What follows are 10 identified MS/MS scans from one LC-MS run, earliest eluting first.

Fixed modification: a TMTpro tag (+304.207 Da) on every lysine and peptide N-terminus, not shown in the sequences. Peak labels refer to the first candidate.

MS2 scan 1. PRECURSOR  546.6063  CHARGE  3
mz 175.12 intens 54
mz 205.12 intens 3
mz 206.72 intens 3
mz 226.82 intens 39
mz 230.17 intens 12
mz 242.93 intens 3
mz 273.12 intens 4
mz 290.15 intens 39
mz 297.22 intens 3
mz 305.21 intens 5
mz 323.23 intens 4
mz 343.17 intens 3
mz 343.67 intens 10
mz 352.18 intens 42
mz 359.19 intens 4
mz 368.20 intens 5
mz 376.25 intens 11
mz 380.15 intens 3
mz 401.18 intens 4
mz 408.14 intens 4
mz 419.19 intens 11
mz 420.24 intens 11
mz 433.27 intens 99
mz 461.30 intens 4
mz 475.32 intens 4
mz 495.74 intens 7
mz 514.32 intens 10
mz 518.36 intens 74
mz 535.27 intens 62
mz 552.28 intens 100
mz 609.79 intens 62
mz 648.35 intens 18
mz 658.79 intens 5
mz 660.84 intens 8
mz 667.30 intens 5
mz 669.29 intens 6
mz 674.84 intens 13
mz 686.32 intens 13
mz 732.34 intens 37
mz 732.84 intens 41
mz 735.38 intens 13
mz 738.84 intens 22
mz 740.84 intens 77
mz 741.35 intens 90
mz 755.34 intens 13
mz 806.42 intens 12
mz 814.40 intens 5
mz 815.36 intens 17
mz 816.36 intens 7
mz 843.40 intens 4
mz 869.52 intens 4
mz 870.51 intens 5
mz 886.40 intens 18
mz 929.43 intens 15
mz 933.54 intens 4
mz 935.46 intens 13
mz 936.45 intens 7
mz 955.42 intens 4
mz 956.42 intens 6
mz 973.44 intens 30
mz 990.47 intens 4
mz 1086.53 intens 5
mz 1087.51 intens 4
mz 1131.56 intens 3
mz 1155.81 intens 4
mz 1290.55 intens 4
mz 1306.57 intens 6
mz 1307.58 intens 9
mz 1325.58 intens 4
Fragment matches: 175.12 [y1] | 290.15 [y2] | 419.19 [y3] | 352.18 [y5²⁺] | 990.47 [y8] | 495.74 [y8²⁺] | 552.28 [y9²⁺] | 609.79 [y10²⁺] | 420.24 [b1] | 535.27 [b2] | 648.35 [b3] | 735.38 [b4] | 806.42 [b5] | 935.46 [b6] | 674.84 [b9²⁺] | 732.34 [b10²⁺] | 273.12 [y2-NH3] | 401.18 [y3-H2O] | 686.32 [y5-NH3] | 343.17 [y5-H2O²⁺] | 343.67 [y5-NH3²⁺] | 815.36 [y6-NH3] | 886.40 [y7-NH3] | 973.44 [y8-NH3] | 1086.53 [y9-NH3] | 305.21 [intact tag]
Best candidate: DDLSAEQREDR (prob. 99%)

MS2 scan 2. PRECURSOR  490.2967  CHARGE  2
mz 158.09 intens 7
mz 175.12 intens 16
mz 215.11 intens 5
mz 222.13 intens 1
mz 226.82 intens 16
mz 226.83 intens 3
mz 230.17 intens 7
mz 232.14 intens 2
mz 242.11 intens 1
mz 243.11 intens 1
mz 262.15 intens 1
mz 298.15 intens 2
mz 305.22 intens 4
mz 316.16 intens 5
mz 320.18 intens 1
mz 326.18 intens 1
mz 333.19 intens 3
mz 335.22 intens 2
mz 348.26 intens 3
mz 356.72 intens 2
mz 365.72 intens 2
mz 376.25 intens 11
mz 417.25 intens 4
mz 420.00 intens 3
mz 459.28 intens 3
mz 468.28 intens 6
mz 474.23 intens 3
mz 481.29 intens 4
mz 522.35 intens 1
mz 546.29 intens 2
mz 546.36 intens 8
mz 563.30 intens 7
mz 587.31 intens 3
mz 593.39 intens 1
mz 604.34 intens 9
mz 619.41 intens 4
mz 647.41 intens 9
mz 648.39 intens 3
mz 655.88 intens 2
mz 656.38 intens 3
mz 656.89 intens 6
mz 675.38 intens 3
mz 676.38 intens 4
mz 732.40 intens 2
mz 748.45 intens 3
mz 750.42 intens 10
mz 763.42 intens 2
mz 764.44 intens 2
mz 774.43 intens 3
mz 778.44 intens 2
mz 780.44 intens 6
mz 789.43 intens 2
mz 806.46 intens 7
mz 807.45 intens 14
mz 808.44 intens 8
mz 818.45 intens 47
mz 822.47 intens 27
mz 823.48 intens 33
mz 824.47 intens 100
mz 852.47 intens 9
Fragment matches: 175.12 [y1] | 232.14 [y2] | 333.19 [y3] | 604.34 [y6] | 376.25 [b1] | 546.36 [b3] | 647.41 [b4] | 748.45 [b5] | 158.09 [y1-NH3] | 215.11 [y2-NH3] | 316.16 [y3-NH3] | 474.23 [y5-NH3] | 587.31 [y6-NH3] | 348.26 [a1] | 619.41 [a4] | 481.29 [p-H2O²⁺] | 305.22 [intact tag]
Best candidate: AIGTTGR (prob. 95%)

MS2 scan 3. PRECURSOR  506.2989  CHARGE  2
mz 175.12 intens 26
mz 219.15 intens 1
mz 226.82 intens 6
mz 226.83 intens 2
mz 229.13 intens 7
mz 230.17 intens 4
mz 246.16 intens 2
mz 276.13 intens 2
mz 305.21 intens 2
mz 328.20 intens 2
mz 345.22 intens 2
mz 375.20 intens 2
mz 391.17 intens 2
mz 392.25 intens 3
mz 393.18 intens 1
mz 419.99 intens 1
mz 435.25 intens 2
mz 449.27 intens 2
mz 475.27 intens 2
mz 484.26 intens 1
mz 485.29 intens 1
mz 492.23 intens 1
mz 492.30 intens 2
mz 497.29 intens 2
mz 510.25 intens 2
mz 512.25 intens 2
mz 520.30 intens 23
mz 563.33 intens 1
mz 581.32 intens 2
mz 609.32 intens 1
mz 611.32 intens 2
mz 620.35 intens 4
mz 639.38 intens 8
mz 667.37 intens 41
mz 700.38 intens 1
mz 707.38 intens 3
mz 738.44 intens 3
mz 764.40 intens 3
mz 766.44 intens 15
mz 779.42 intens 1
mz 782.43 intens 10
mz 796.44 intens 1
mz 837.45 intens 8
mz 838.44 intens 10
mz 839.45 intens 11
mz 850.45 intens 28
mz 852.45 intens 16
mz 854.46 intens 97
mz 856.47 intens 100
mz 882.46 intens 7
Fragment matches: 175.12 [y1] | 246.16 [y2] | 345.22 [y3] | 492.30 [y4] | 563.33 [y5] | 620.35 [y6] | 392.25 [b1] | 449.27 [b2] | 520.30 [b3] | 667.37 [b4] | 766.44 [b5] | 229.13 [y2-NH3] | 328.20 [y3-NH3] | 475.27 [y4-NH3] | 639.38 [a4] | 738.44 [a5] | 497.29 [p-H2O²⁺] | 276.13 [internal GAF] | 375.20 [internal GAFV] | 305.21 [intact tag]
Best candidate: SGAFVAR (prob. 99%)

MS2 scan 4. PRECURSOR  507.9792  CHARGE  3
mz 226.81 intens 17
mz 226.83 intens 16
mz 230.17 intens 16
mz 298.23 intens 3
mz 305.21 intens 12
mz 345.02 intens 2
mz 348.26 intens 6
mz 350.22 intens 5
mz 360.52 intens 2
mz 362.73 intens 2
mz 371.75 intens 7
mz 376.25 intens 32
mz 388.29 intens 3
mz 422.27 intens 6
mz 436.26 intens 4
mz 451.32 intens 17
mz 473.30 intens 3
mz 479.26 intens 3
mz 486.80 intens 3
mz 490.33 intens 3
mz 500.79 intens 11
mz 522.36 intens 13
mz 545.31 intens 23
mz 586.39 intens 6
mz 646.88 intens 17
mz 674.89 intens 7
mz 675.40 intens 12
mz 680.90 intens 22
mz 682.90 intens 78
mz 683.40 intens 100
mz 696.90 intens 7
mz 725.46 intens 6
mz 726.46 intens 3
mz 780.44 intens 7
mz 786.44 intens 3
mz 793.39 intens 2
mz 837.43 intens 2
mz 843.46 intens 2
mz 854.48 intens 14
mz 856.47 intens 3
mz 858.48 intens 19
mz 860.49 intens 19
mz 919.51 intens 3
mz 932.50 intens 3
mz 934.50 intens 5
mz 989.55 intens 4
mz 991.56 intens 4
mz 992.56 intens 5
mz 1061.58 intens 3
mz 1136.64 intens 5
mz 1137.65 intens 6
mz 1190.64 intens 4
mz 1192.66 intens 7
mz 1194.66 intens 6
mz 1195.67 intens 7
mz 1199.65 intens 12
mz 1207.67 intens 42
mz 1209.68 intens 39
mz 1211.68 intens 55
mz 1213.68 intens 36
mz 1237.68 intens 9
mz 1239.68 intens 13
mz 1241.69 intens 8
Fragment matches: 451.32 [y1] | 522.36 [y2] | 780.44 [y4] | 376.25 [b1] | 473.30 [b2] | 586.39 [b3] | 371.75 [b4²⁺] | 500.79 [b6²⁺] | 919.51 [y5-NH3] | 725.46 [b4-NH3] | 348.26 [a1] | 305.21 [intact tag]
Best candidate: APLREEAK (prob. 90%)

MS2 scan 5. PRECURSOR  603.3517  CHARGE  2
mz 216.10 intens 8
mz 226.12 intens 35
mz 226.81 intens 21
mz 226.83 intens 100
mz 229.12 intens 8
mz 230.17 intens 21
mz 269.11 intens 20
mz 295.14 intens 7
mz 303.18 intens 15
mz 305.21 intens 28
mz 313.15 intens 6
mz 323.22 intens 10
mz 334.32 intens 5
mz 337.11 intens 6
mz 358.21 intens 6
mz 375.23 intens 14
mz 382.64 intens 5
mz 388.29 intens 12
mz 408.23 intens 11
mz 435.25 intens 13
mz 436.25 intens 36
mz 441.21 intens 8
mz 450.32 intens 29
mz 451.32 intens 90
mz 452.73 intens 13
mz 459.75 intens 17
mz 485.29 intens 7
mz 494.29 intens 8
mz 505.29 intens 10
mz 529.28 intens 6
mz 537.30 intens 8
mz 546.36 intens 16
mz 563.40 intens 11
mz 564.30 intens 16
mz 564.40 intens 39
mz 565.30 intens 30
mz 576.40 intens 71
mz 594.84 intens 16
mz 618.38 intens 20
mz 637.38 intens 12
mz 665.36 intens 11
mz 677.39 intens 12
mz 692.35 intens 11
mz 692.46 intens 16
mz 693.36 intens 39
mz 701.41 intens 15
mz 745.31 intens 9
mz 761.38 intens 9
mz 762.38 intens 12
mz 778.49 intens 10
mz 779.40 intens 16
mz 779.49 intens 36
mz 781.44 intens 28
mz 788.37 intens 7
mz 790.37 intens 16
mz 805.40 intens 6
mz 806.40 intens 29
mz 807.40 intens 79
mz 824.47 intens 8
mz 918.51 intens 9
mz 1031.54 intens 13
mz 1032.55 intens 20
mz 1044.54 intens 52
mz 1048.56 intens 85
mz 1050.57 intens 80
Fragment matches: 701.41 [y5] | 505.29 [b2] | 618.38 [b3] | 781.44 [b4] | 459.75 [b5²⁺] | 408.23 [y3-NH3] | 594.84 [p-NH3²⁺] | 305.21 [intact tag]
Best candidate: AELYHLR (prob. 90%)
Further peaks fit a co-eluting peptide: MEQNPQSQLK [z=3] - 451.32 [y1] | 564.40 [y2] | 565.30 [b2] | 692.46 [y3] | 693.36 [b3] | 779.49 [y4] | 807.40 [b4]

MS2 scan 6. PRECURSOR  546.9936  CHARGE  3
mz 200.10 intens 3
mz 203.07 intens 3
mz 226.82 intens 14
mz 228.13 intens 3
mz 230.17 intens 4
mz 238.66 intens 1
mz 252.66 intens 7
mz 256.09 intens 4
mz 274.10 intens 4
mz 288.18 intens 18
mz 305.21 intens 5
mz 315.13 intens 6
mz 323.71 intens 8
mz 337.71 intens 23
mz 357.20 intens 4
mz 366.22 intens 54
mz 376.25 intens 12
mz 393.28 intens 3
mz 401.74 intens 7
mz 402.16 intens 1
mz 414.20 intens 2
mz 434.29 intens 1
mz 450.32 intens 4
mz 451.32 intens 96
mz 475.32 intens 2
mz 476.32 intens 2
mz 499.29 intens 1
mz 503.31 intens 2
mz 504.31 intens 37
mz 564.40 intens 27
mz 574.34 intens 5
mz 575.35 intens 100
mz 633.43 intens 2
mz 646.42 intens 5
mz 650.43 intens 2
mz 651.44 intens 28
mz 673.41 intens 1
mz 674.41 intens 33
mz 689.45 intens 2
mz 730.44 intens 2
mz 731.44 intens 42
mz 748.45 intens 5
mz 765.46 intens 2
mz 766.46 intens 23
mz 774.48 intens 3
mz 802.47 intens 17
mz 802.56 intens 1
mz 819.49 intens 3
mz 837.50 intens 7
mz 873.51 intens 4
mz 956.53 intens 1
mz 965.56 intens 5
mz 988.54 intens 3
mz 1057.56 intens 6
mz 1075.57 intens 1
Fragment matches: 451.32 [y1] | 564.40 [y2] | 651.44 [y3] | 766.46 [y4] | 837.50 [y5] | 965.56 [y7] | 376.25 [b1] | 504.31 [b2] | 575.35 [b3] | 674.41 [b4] | 731.44 [b5] | 802.47 [b6] | 873.51 [b7] | 988.54 [b8] | 1075.57 [b9] | 434.29 [y1-NH3] | 633.43 [y3-H2O] | 748.45 [y4-H2O] | 819.49 [y5-H2O] | 1057.56 [b9-H2O] | 476.32 [a2] | 646.42 [a4] | 774.48 [a6] | 200.10 [internal QA] | 203.07 [internal DS] | 228.13 [internal AVG] | 256.09 [internal ADS-H2O] | 274.10 [internal ADS] | 315.13 [internal GAAD] | 305.21 [intact tag]
Best candidate: AQAVGAADSLK (prob. 99%)

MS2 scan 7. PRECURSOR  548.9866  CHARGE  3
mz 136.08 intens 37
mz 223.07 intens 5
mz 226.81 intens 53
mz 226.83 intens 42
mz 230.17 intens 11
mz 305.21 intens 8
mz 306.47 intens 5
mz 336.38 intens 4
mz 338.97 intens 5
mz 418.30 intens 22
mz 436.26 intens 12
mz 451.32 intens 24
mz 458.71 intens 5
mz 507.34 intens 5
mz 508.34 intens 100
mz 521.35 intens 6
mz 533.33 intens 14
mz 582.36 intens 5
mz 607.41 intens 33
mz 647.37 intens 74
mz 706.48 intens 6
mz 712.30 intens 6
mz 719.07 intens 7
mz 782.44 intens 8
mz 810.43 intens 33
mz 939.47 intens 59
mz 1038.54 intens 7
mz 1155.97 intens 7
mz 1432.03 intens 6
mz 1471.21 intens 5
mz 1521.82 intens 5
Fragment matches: 451.32 [y1] | 508.34 [y2] | 607.41 [y3] | 706.48 [y4] | 418.30 [b1] | 533.33 [b2] | 647.37 [b3] | 810.43 [b4] | 939.47 [b5] | 1038.54 [b6] | 782.44 [a4] | 136.08 [imm Y] | 305.21 [intact tag]
Best candidate: IDNYEVVGK (prob. 99%)

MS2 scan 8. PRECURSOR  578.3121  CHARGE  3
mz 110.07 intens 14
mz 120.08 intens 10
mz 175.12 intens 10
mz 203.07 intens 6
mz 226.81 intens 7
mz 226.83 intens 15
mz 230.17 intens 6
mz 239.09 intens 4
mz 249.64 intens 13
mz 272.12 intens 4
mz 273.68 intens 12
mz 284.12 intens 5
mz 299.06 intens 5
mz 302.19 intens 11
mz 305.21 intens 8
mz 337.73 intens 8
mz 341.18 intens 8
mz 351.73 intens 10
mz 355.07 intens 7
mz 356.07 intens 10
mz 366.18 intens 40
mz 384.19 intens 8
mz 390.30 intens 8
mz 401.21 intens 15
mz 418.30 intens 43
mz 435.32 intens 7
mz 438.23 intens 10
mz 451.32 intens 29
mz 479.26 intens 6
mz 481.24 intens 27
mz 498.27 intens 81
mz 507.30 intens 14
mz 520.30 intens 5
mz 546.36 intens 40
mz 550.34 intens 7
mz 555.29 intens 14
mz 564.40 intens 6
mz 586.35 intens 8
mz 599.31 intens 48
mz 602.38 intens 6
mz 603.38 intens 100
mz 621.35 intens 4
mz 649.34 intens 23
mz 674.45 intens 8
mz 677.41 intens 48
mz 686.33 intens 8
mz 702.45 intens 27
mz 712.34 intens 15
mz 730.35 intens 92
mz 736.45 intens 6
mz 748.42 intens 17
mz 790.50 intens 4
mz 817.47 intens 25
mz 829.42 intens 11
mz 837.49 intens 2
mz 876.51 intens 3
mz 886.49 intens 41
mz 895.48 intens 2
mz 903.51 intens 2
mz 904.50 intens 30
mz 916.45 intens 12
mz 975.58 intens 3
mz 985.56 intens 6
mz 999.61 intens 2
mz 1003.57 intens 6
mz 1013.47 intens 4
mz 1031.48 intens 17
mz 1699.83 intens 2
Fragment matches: 175.12 [y1] | 401.21 [y3] | 498.27 [y4] | 249.64 [y4²⁺] | 599.31 [y5] | 730.35 [y6] | 829.42 [y7] | 916.45 [y8] | 1031.48 [y9] | 418.30 [b1] | 546.36 [b2] | 603.38 [b3] | 702.45 [b4] | 817.47 [b5] | 904.50 [b6] | 1003.57 [b7] | 384.19 [y3-NH3] | 481.24 [y4-NH3] | 712.34 [y6-H2O] | 1013.47 [y9-H2O] | 586.35 [b3-NH3] | 886.49 [b6-H2O] | 985.56 [b7-H2O] | 390.30 [a1] | 674.45 [a4] | 876.51 [a6] | 975.58 [a7] | 203.07 [internal DS] | 272.12 [internal GVD] | 305.21 [intact tag]
Best candidate: LQGVDSVMTPPER (prob. 99%)

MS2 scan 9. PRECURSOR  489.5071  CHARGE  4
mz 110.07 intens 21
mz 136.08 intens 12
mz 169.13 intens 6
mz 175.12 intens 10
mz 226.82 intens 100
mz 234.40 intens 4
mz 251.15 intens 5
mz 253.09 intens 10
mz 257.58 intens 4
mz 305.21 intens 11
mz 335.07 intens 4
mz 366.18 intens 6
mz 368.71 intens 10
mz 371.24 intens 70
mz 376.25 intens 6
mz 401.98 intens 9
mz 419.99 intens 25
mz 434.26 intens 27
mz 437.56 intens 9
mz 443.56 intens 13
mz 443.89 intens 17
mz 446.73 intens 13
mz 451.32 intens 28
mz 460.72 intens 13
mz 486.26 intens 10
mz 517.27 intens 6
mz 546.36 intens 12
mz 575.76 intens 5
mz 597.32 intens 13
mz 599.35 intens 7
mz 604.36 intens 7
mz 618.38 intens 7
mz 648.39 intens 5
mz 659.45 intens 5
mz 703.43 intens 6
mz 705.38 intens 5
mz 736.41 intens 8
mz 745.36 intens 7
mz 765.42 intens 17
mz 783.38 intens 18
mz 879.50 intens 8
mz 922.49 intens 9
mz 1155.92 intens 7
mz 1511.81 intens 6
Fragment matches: 175.12 [y1] | 371.24 [y3] | 486.26 [y4] | 599.35 [y5] | 736.41 [y6] | 368.71 [y6²⁺] | 922.49 [y7] | 434.26 [b1] | 597.32 [b2] | 783.38 [b4] | 460.72 [b5²⁺] | 517.27 [b6²⁺] | 366.18 [internal DHI] | 110.07 [imm H] | 136.08 [imm Y] | 305.21 [intact tag]
Best candidate: EYADHIWHIDPVR (prob. 99%)

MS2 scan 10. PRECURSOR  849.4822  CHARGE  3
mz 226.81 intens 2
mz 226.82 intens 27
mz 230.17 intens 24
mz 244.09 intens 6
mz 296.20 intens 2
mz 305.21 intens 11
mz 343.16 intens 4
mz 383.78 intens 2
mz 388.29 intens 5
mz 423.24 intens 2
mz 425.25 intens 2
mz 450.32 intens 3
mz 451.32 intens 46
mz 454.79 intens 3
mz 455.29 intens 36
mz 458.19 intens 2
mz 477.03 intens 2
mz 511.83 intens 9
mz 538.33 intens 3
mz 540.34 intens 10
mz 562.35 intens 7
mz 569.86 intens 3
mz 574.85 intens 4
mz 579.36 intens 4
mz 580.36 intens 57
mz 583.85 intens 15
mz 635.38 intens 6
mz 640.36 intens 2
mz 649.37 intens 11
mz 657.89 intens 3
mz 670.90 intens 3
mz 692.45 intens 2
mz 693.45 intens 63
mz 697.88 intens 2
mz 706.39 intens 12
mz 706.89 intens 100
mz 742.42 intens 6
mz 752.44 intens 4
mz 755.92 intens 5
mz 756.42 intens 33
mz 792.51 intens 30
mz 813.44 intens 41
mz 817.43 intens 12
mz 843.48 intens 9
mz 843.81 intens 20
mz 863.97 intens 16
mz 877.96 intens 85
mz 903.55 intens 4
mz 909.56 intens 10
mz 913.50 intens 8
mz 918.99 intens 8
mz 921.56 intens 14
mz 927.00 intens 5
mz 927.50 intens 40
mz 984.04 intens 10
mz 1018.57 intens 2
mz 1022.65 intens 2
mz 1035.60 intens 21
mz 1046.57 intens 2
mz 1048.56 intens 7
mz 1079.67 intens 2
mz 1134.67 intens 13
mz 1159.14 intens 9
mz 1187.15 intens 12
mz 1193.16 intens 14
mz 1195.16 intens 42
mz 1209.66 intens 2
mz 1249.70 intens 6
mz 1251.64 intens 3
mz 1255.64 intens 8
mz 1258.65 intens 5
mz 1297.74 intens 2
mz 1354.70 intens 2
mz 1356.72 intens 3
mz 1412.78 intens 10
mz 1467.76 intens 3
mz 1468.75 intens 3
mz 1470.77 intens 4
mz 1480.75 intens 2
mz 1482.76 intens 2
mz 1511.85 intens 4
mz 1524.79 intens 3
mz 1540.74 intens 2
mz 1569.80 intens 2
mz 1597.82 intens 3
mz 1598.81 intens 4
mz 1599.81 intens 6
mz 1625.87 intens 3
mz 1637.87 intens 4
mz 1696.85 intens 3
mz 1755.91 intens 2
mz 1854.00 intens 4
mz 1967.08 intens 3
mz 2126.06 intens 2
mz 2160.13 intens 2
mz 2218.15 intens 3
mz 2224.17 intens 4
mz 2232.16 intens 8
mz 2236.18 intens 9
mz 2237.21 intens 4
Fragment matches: 451.32 [y1] | 580.36 [y2] | 693.45 [y3] | 792.51 [y4] | 921.56 [y5] | 1035.60 [y6] | 1134.67 [y7] | 1249.70 [y8] | 1467.76 [y10] | 1524.79 [y11] | 1637.87 [y12] | 909.56 [b3] | 455.29 [b3²⁺] | 1022.65 [b4] | 511.83 [b4²⁺] | 1079.67 [b5] | 540.34 [b5²⁺] | 583.85 [b6²⁺] | 1297.74 [b7] | 649.37 [b7²⁺] | 1412.78 [b8] | 706.89 [b8²⁺] | 1511.85 [b9] | 756.42 [b9²⁺] | 813.44 [b10²⁺] | 877.96 [b11²⁺] | 1854.00 [b12] | 927.50 [b12²⁺] | 1967.08 [b13] | 984.04 [b13²⁺] | 1048.56 [b14²⁺] | 562.35 [y2-H2O] | 903.55 [y5-H2O] | 1018.57 [y6-NH3] | 574.85 [b6-H2O²⁺] | 640.36 [b7-H2O²⁺] | 697.88 [b8-H2O²⁺] | 918.99 [b12-NH3²⁺] | 843.48 [p-H2O³⁺] | 843.81 [p-NH3³⁺] | 244.09 [internal NE] | 343.16 [internal VNE] | 458.19 [internal DVNE] | 305.21 [intact tag]
Best candidate: GKDLGSMDVNEVIEK (prob. 99%)

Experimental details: The protease used was trypsin. Analysis was carried out on Orbitrap Fusion Lumos.